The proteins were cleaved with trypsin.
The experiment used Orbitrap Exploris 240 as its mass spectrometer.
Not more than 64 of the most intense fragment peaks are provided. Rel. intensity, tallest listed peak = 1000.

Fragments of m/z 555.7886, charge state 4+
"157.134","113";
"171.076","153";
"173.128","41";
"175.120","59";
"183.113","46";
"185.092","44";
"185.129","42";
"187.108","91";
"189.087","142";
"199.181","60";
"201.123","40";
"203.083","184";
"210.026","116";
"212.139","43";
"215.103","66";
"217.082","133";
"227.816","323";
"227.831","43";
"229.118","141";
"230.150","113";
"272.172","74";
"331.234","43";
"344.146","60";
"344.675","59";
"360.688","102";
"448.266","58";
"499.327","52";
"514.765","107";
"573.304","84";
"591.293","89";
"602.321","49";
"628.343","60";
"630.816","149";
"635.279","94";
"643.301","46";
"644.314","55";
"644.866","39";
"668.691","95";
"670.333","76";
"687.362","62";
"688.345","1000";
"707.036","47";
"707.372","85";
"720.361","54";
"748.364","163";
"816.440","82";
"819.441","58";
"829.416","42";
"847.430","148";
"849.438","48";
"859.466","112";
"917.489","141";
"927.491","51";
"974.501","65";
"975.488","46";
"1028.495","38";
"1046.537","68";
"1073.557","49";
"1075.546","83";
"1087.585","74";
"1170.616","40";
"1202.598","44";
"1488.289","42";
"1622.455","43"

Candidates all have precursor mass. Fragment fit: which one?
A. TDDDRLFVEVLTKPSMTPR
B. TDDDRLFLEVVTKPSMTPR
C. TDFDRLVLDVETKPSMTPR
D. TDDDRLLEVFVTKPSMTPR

The answer is C. Totals of matched b and y ions: 10 for A, 10 for B, 18 for C and 11 for D.

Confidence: 0.99
Peak assignments: y6 at 688.345, b6 at 748.364, y11^2 at 630.816, b7 at 847.430, a2 at 189.087, LD internal at 229.118, y8 at 917.489, b2 at 217.082, TK internal at 230.150, y9-H2O^2 at 514.765, y17^3 at 668.691, b5 at 635.279, DV-CO internal at 187.108, y5 at 591.293, y18^3+i at 707.372, y10^2 at 573.304, b9 at 1075.546, y7 at 816.440, y6-H2O at 670.333, y2 at 272.172, y9 at 1046.537, DV internal at 215.103, y12^2 at 687.362, DVE internal at 344.146, y6^2 at 344.675, y1 at 175.120, a7 at 819.441, y18^3 at 707.036, PS internal at 185.092, TK-H2O internal at 212.139, b7-H2O at 829.416, LD-CO internal at 201.123